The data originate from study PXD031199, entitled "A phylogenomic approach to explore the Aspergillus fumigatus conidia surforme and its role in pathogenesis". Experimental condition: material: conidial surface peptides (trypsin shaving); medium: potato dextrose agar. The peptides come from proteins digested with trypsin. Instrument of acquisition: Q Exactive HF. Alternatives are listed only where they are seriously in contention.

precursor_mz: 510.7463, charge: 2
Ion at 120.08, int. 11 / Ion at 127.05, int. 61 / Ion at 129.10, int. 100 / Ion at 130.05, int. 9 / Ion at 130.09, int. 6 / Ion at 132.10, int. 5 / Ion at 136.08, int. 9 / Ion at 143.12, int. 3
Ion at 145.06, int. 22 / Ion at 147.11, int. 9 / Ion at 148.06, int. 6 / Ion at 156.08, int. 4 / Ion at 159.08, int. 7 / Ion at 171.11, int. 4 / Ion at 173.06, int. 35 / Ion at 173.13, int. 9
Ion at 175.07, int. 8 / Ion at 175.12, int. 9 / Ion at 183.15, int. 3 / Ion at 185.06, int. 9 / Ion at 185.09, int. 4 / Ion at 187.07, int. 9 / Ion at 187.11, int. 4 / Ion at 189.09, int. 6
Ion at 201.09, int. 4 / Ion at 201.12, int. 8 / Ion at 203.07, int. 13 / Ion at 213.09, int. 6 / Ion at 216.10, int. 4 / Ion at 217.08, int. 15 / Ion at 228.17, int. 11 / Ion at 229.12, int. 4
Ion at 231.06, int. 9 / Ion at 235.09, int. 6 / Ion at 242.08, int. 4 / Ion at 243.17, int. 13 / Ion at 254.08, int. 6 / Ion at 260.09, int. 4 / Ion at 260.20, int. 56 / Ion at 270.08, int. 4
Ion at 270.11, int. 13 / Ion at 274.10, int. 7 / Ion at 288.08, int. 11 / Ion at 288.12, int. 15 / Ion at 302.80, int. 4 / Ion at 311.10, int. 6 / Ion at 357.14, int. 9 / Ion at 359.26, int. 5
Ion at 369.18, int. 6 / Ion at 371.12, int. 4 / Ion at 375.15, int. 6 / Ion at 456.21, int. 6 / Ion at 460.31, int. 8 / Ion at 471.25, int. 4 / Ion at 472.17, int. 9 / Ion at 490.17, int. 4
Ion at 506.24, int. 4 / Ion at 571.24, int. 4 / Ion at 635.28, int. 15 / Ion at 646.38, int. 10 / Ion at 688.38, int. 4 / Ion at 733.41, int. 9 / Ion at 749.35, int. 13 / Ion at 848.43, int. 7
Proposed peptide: GDDSGETVKL
Probability: 0.99
Precursor mass error: +0.9 ppm | Share of listed intensity explained: 32% | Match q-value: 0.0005 | Neutral mass: 1019.478 Da
Marked peaks: 132.10: y1; 260.20: y2; 359.26: y3; 460.31: y4; 646.38: y6; 733.41: y7; 848.43: y8; 173.06: b2; 288.08: b3; 243.17: y2-NH3; 145.06: a2; 260.09: a3; 270.11: GET-H2O internal; 274.10: SGE internal; 288.12: GET internal; 375.15: SGET internal